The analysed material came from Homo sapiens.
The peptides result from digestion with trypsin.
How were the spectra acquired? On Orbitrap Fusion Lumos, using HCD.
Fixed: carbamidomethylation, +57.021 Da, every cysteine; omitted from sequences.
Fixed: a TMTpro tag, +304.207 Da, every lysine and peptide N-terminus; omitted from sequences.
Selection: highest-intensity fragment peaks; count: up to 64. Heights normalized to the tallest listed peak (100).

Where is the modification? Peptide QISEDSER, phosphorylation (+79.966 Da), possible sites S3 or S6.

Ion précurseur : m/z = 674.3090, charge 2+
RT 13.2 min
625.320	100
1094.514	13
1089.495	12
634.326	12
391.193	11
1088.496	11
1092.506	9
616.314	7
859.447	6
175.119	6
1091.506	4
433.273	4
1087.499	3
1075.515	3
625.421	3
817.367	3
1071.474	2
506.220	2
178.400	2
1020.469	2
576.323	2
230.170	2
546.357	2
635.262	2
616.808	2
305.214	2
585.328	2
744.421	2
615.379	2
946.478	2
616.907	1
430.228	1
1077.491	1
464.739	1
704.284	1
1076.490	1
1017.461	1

Take y3+ at 391.193, y4+ at 506.220 and y5+ at 635.262: this evidence fits S3 and not S6. The peptide is QIS[+79.9663]EDSER; the site is S3.

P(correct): 99%
Matched peaks:
m/z 175.12: y1+
m/z 305.21: whole tag
m/z 391.19: y3+
m/z 433.27: b1+
m/z 506.22: y4+
m/z 546.36: b2+
m/z 615.38: b3-H3PO4+
m/z 625.32: parent-H3PO4++
m/z 635.26: y5+
m/z 704.28: y6-H3PO4+
m/z 744.42: b4-H3PO4+
m/z 817.37: y7-H3PO4+
m/z 859.45: b5-H3PO4+
m/z 946.48: b6-H3PO4+
m/z 1075.52: b7-H3PO4+